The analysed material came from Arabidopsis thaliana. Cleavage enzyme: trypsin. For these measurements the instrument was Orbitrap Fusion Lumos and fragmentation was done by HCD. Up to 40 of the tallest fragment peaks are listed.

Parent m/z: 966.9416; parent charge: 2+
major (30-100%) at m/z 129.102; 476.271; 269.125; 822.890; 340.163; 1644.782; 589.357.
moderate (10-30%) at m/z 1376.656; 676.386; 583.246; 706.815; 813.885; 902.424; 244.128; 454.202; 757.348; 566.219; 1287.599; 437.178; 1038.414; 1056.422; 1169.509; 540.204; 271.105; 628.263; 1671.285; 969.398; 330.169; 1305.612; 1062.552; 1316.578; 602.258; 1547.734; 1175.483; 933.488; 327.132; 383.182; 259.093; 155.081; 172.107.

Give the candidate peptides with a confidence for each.
SSNPGNANEEEQSLKDTL - almost certain

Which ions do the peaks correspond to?
476.27: y4 | 589.36: y5 | 676.39: y6 | 933.49: y8 | 1062.55: y9 | 1305.61: y11 | 1376.66: y12 | 1547.73: y14 | 1644.78: y15 | 822.89: y15(2+) | 628.26: b7 | 330.17: y3-H2O | 1287.60: y11-H2O | 813.89: y15-H2O(2+) | 271.11: b3-H2O | 540.20: b6-NH3 | 155.08: int. PG | 244.13: int. KD | 259.09: int. EE | 269.13: int. NPG | 340.16: int. PGNA | 454.20: int. PGNAN | 583.25: int. PGNANE

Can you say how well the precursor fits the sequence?
Expected m/z 966.9427; deviation -1.1 ppm.

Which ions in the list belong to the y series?
y4, y5, y6, y8, y9, y11, y12, y14 and y15.

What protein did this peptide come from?
Calmodulin-binding transcription activator 5 (CAMTA5, O23463), residues 700 to 717; it is shared, with other genes numbering 2.